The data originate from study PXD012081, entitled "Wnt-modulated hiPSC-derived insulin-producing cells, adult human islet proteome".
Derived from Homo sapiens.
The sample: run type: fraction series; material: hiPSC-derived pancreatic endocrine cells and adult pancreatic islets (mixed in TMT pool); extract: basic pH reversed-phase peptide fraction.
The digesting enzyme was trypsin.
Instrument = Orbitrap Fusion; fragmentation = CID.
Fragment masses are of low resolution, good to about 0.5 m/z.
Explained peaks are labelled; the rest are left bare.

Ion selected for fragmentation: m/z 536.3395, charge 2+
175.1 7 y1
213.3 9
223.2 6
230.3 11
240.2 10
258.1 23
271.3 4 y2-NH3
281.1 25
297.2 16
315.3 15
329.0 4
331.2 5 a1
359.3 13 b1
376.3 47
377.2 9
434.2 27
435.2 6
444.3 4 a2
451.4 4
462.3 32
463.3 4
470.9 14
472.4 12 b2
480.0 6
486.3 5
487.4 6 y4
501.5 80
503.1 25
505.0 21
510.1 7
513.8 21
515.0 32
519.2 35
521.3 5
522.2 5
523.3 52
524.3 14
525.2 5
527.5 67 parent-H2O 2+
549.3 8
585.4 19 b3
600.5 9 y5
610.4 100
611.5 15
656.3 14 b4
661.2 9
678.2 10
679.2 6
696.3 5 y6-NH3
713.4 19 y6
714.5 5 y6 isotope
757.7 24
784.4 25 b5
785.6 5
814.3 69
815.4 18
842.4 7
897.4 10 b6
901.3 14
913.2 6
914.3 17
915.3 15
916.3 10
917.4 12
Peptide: (+229.16)-EILAQLR
Confidence: 90%
Alternative assignments: none
Chemical formula: C45[13C]4H87N12[15N]O13 | Error: -0.6 ppm | Intensity explained: 20% | Precursor neutral mass: 1070.664 Da | Residues the ladder does not order: none